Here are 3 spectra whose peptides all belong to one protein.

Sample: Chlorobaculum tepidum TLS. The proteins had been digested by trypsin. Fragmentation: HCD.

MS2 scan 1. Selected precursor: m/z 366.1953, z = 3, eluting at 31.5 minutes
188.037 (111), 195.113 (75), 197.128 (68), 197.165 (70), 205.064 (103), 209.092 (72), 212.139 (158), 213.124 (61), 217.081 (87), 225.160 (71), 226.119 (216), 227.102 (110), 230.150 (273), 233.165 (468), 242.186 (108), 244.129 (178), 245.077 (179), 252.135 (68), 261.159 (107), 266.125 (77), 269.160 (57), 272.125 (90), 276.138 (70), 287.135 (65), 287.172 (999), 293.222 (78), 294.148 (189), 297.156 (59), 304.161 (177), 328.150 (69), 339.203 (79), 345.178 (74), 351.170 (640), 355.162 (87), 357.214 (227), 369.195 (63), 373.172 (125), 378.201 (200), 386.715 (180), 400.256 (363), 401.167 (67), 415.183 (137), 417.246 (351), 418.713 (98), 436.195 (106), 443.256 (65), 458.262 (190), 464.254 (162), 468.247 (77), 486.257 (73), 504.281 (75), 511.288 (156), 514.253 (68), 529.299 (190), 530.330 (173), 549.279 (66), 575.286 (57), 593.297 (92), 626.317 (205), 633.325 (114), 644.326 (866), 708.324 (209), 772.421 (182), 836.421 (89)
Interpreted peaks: 294.148 = y(2) | 351.170 = y(3) | 464.254 = y(4) | 593.297 = y(5) | 708.324 = y(6) | 836.421 = y(7) | 418.713 = y(7)^2 | 261.159 = b(2) | 504.281 = b(4) | 633.325 = b(5) | 230.150 = y(2)-CH4SO | 276.138 = y(2)-H2O | 287.172 = y(3)-CH4SO | 400.256 = y(4)-CH4SO | 529.299 = y(5)-CH4SO | 575.286 = y(5)-H2O | 644.326 = y(6)-CH4SO | 772.421 = y(7)-CH4SO | 386.715 = y(7)-CH4SO^2 | 244.129 = b(4)-NH3^2 | 233.165 = a(2) | 355.162 = internal KDE-H2O | 357.214 = internal LKD | 373.172 = internal KDE | 415.183 = internal DELG | 486.257 = internal LKDE
Proposed sequence: FLKDELGM[+15.9949]K
Estimated confidence: 99%

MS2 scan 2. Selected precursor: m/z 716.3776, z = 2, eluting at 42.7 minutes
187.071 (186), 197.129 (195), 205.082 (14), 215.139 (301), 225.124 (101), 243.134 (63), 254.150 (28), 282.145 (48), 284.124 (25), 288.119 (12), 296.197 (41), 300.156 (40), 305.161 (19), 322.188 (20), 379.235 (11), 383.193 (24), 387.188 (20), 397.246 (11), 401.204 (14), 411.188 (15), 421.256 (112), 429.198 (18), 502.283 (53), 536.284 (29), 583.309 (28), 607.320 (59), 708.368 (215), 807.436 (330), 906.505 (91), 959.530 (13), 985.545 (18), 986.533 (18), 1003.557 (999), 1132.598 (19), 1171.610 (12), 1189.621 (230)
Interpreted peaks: 322.188 = y(2) | 421.256 = y(3) | 536.284 = y(4) | 607.320 = y(5) | 708.368 = y(6) | 807.436 = y(7) | 906.505 = y(8) | 1003.557 = y(9) | 502.283 = y(9)^2 | 1132.598 = y(10) | 1189.621 = y(11) | 243.134 = b(2) | 300.156 = b(3) | 429.198 = b(4) | 305.161 = y(2)-NH3 | 985.545 = y(9)-H2O | 986.533 = y(9)-NH3 | 1171.610 = y(11)-H2O | 225.124 = b(2)-H2O | 282.145 = b(3)-H2O | 411.188 = b(4)-H2O | 215.139 = a(2) | 401.204 = a(4) | 187.071 = internal GE | 197.129 = internal PV | 284.124 = internal GEP | 288.119 = internal TAD | 296.197 = internal PVV | 383.193 = internal GEPV | 387.188 = internal VTAD | 397.246 = internal PVVT | 583.309 = internal PVVTAD
Proposed sequence: EIGEPVVTADVFR
Estimated confidence: 99%

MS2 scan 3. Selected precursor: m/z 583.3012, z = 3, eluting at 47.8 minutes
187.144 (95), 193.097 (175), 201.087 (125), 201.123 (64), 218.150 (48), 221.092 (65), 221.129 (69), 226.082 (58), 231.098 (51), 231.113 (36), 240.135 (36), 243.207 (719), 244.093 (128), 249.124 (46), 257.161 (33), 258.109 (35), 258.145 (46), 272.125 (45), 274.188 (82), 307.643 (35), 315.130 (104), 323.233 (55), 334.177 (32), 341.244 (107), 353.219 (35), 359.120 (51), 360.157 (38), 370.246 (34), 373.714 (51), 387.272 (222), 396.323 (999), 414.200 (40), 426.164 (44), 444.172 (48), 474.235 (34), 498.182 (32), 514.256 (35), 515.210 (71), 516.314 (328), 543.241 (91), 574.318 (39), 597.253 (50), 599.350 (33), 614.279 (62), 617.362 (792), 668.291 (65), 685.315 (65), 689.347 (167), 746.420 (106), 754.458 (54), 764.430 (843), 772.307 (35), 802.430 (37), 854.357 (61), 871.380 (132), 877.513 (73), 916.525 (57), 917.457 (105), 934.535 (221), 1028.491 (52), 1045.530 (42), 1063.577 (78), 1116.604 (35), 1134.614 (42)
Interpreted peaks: 274.188 = y(2) | 387.272 = y(3) | 516.314 = y(4) | 617.362 = y(5) | 764.430 = y(6) | 877.513 = y(7) | 934.535 = y(8) | 1063.577 = y(9) | 1134.614 = y(10) | 414.200 = b(4) | 543.241 = b(5) | 614.279 = b(6) | 685.315 = b(7) | 871.380 = b(9) | 257.161 = y(2)-NH3 | 370.246 = y(3)-NH3 | 599.350 = y(5)-H2O | 746.420 = y(6)-H2O | 373.714 = y(6)-H2O^2 | 916.525 = y(8)-H2O | 1116.604 = y(10)-H2O | 597.253 = b(6)-NH3 | 668.291 = b(7)-NH3 | 854.357 = b(9)-NH3 | 201.087 = internal AE | 221.129 = internal FT-CO | 226.082 = internal EN-H2O | 231.098 = internal TE | 231.113 = internal FT-H2O | 244.093 = internal EN | 249.124 = internal FT | 258.109 = internal AEG | 272.125 = internal EAA | 315.130 = internal AEN | 444.172 = internal AENE
Proposed sequence: VAENEAAEGLFTELVR
Estimated confidence: 99%

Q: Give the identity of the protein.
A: Light-independent protochlorophyllide reductase subunit B (bchB, Q9F715).

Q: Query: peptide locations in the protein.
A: VAENEAAEGLFTELVR (127-142), FLKDELGMK (316-324), EIGEPVVTADVFR (517-529).

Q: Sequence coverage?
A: Coverage by residue: 38 of 537 (7%).